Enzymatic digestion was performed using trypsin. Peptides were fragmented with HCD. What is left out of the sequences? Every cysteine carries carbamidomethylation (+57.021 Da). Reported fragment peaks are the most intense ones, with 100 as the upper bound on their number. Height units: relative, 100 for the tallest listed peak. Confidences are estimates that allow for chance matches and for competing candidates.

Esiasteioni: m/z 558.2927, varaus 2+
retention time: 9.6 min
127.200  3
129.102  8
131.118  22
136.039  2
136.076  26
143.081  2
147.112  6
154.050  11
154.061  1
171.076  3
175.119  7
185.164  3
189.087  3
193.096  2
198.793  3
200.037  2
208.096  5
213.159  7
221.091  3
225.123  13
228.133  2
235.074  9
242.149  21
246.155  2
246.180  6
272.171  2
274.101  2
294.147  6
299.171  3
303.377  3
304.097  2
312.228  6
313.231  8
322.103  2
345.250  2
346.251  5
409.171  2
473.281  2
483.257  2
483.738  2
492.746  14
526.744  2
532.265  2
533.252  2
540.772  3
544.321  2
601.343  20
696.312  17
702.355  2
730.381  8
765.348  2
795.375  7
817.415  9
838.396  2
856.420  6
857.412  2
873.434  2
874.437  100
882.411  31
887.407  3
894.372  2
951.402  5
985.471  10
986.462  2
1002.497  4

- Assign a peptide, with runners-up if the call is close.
  LQGSEGANIAR
Chance of being right: 99%

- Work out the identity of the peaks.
  y1	175.119
b2-NH3	225.123
internal NI	228.133
b2	242.149
y2	246.155
internal GSE	274.101
b3	299.171
y4	473.281
y10-H2O^2	492.746
y5	544.321
y6	601.343
y7	730.381
y8	817.415
y9-H2O	856.420
y9-NH3	857.412
y9	874.437
y10-NH3	985.471
y10	1002.497

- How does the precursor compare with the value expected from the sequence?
  Error -2.0 ppm vs. calculated m/z 558.2938.

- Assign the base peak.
  The annotation at m/z 874.437 is y9, which stands for the last 9 residues (GSEGANIAR), charge 1+.

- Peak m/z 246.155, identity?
  Ion: y2. m/z: 246.155. Corresponds to the last 2 residues (AR), charge 1+.

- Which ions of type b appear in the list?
  b2 and b3.